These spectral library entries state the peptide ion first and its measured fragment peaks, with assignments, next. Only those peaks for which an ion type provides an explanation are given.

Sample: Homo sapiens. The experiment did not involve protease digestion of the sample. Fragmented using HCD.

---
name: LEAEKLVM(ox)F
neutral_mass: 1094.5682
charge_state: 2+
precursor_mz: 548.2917
mzs: [120.0812,166.0864,215.1392,243.1341,249.1232,313.1213,314.1696,412.1874,442.2678,488.2918,516.2929,553.2988,571.3091,653.3653,684.3961,782.4088,783.4513,789.4531,853.4480,964.4875,982.4968]
intensities: [138,159,999,545,126,232,47,47,144,45,64,57,103,176,76,134,114,172,579,72,197]
ann: ["imm(F)","y1","a2","b2","y2-CH4SO","y2","b3","y3","internal AEKL","internal KLVM(ox)","precursor-CH4SO^2+","b5-H2O","b5","y5","b6","y6","b7","y7-CH4SO","y7","y8-H2O","y8"]
Conf.: 99%

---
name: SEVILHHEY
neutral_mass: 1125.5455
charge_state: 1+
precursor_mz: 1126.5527
mzs: [110.0715,217.0820,223.1557,239.1141,247.1310,249.0988,251.1508,267.1091,275.1253,293.1137,311.1234,316.1505,364.2345,386.1576,388.2096,401.2401,404.1687,411.2226,429.2346,430.1742,448.1831,501.2923,514.3256,517.2513,524.3085,542.3197,567.2338,585.2419,651.3823,661.3690,679.3778,698.3260,788.4413,798.4257,811.4116,816.4356,910.4809,917.4878,945.4781,1108.5427]
intensities: [587,320,71,94,131,82,108,468,623,67,34,923,93,227,166,161,156,55,844,51,999,32,129,100,100,348,136,790,356,88,705,235,343,39,107,396,77,98,360,112]
ann: ["imm(H)","b2","internal LH-CO","internal HE-CO","internal HH-CO","internal HE-H2O","internal LH","internal HE","internal HH","y2-H2O","y2","b3","internal ILH","internal HHE-H2O","internal LHH","a4","internal HHE","b4-H2O","b4","y3-H2O","y3","internal ILHH","a5","internal LHHE","b5-H2O","b5","y4-H2O","y4","a6","b6-H2O","b6","y5","a7","b7-H2O","y6","b7","y7","a8","b8","precursor-H2O"]
Conf.: 99%